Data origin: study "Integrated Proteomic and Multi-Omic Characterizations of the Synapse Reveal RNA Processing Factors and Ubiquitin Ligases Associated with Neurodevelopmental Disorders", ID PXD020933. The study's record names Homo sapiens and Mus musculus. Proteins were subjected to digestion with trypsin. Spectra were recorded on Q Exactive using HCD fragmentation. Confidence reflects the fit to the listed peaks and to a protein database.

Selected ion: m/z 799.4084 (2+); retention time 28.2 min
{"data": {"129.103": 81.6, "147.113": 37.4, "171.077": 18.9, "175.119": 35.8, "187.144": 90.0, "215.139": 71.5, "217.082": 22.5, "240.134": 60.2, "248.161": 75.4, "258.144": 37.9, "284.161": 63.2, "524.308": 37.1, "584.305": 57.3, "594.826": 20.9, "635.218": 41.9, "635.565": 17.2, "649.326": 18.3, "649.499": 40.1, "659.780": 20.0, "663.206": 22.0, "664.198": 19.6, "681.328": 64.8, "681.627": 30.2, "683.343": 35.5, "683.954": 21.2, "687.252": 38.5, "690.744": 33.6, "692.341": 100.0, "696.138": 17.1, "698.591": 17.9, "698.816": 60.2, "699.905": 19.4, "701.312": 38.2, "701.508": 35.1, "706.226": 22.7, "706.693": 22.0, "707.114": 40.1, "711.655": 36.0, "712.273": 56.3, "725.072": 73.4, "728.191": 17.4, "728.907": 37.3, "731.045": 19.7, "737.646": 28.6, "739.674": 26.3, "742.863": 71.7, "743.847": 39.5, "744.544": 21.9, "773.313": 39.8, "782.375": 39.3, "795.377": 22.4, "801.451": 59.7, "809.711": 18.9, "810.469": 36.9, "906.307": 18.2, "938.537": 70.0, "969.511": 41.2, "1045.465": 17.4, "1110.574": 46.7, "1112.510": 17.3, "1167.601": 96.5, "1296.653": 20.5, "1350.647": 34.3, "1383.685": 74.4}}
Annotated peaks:
mz,ion
129.103,y1-18
147.113,y1
187.144,a2
215.139,b2
248.161,y2
284.161,b3-18
524.308,y4
584.305,y11^2
683.343,y13-18^2
692.341,y13^2
742.863,y14^2
810.469,y6
938.537,y8
1110.574,y10
1167.601,y11
1296.653,y12
1350.647,b13
1383.685,y13
Candidate: ITSEGGDGATK(cam)YITK (confidence 75%); alternatively other (confidence 25%)
Precursor neutral mass: 1596.802 Da